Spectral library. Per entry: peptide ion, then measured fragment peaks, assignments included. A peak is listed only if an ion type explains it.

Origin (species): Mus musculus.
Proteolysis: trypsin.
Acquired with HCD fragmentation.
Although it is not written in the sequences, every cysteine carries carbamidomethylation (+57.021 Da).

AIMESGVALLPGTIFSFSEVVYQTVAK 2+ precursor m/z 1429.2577
(261.090, 3.8%) "int. ME"
(315.165, 2.8%) "int. SGVA"
(418.265, 2.9%) "y4"
(445.209, 3.9%) "b4"
(532.241, 3.0%) "b5"
(589.262, 6.0%) "b6"
(688.333, 18.1%) "b7"
(709.386, 9.8%) "y6"
(731.375, 4.1%) "a8"
(759.369, 29.3%) "b8"
(808.455, 7.8%) "y7"
(844.458, 4.1%) "a9"
(854.446, 7.5%) "b9-H2O"
(872.452, 29.4%) "b9"
(907.527, 4.2%) "y8"
(967.518, 3.9%) "b10-H2O"
(985.537, 8.8%) "b10"
(1123.598, 5.8%) "y10"
(1270.666, 3.0%) "y11"
(1357.703, 5.1%) "y12"
(1504.771, 7.4%) "y13"
(1617.850, 3.6%) "y14"
(1775.922, 3.6%) "y16"
(1854.977, 5.4%) "y17-H2O"
(1872.984, 100.0%) "y17"
(1986.071, 17.5%) "y18"
(2099.139, 7.0%) "y19"
(2170.194, 8.0%) "y20"
Probability: 0.99